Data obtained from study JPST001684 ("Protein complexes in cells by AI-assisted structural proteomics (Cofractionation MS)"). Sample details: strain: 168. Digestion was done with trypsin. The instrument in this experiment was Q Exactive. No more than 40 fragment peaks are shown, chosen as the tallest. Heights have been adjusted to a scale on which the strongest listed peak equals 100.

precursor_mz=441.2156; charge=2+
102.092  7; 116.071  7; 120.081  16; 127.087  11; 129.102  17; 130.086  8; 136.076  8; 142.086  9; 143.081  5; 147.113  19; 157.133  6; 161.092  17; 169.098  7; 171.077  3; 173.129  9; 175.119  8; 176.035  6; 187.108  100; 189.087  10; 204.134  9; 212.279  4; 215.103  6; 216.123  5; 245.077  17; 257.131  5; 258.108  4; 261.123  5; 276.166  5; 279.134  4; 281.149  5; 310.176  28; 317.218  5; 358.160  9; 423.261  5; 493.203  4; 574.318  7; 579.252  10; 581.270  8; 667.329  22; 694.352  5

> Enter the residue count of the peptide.
7 residues.

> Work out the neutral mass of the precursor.
Using (m/z − 1.00728) × 2, the mass is 880.417 Da.

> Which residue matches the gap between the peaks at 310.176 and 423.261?
A residue mass of 113.084, that of leucine or isoleucine (L/I), matches the observed gap of 113.085.

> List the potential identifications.
DVDEIYK, 0.98

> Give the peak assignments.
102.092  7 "unassigned"; 116.071  7 "unassigned"; 120.081  16 "unassigned"; 127.087  11 "unassigned"; 129.102  17 "y1-18"; 130.086  8 "y1-17"; 136.076  8 "imm Y"; 142.086  9 "unassigned"; 143.081  5 "unassigned"; 147.113  19 "y1"; 157.133  6 "unassigned"; 161.092  17 "unassigned"; 169.098  7 "unassigned"; 171.077  3 "unassigned"; 173.129  9 "unassigned"; 175.119  8 "unassigned"; 176.035  6 "unassigned"; 187.108  100 "a2"; 189.087  10 "unassigned"; 204.134  9 "unassigned"; 212.279  4 "unassigned"; 215.103  6 "b2"; 216.123  5 "unassigned"; 245.077  17 "internal DE"; 257.131  5 "unassigned"; 258.108  4 "unassigned"; 261.123  5 "unassigned"; 276.166  5 "unassigned"; 279.134  4 "unassigned"; 281.149  5 "unassigned"; 310.176  28 "y2"; 317.218  5 "unassigned"; 358.160  9 "internal DEI"; 423.261  5 "y3"; 493.203  4 "unassigned"; 574.318  7 "unassigned"; 579.252  10 "unassigned"; 581.270  8 "unassigned"; 667.329  22 "y5"; 694.352  5 "unassigned"

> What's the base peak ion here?
The ion at m/z 187.108 is a2, corresponding to the first 2 residues (DV), charge 1+, minus CO.

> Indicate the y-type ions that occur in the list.
y1, y2, y3 and y5.